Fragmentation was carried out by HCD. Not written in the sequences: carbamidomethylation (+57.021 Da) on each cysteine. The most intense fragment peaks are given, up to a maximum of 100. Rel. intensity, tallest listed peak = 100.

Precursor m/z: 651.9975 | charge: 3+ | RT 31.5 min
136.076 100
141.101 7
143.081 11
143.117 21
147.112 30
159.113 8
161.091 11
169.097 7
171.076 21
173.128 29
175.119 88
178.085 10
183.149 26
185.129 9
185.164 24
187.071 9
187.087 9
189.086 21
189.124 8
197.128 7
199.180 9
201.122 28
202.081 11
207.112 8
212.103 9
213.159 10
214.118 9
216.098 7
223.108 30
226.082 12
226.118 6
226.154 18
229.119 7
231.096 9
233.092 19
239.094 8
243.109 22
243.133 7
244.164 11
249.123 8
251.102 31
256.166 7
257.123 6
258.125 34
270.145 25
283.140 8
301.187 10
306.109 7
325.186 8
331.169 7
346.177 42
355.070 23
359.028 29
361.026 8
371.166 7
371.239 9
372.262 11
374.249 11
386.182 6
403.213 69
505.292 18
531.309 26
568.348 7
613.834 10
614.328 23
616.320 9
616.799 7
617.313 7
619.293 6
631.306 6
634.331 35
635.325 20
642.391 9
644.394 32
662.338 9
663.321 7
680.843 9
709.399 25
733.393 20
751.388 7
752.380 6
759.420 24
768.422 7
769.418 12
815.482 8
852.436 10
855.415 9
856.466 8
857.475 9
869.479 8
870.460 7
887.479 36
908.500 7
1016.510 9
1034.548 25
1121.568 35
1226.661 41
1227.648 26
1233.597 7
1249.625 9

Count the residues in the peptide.
The peptide is 16 residues long.

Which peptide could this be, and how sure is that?
YSLVNQQSFQDIKPMR
Confidence: 0.99
Lower-ranked matches: none found

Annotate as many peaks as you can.
* 136.076 = imm Y
* 175.119 = y1+
* 223.108 = a2+
* 233.092 = b2-H2O+
* 251.102 = b2+
* 346.177 = b3-H2O+
* 371.166 = internal-NQQ
* 386.182 = y3-NH3+
* 403.213 = y3+
* 531.309 = y4+
* 616.320 = y10-H2O++
* 644.394 = y5+
* 680.843 = y11-NH3++
* 759.420 = y6+
* 869.479 = y7-H2O+
* 870.460 = y7-NH3+
* 887.479 = y7+
* 1034.548 = y8+
* 1121.568 = y9+
* 1249.625 = y10+

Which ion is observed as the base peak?
The ion at m/z 136.076 is imm Y, corresponding to the immonium ion of tyrosine.

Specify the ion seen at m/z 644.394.
The peak at m/z 644.394 is the ion y5+, which here means the last 5 residues (IKPMR), charge 1+.

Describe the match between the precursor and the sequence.
The theoretical value, m/z 651.9999, yields a relative error of -3.7 ppm.

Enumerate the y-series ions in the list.
y1, y3, y4, y5, y6, y7, y8, y9 and y10.